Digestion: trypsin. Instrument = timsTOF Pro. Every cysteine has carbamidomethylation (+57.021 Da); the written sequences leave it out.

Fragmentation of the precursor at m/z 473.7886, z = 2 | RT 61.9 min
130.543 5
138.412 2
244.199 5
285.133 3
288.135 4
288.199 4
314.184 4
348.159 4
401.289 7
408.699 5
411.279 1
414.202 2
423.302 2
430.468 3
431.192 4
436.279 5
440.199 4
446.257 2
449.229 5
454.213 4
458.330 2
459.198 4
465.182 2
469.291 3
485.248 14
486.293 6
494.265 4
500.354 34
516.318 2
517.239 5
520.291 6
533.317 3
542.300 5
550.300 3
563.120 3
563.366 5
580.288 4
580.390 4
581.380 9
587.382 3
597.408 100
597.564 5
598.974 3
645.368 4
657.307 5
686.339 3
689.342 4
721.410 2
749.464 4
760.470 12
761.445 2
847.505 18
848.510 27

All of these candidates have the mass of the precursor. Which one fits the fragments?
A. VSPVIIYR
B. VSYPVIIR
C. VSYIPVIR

Option B. Compare the matched b and y ions: 2 for A, 6 for B and 4 for C.

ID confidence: 99%
Marked peaks: y(5) at 597.408, y(4) at 500.354, y(7) at 847.505, y(6) at 760.470, y(3) at 401.289, y(2) at 288.199, y(5)-NH3 at 580.390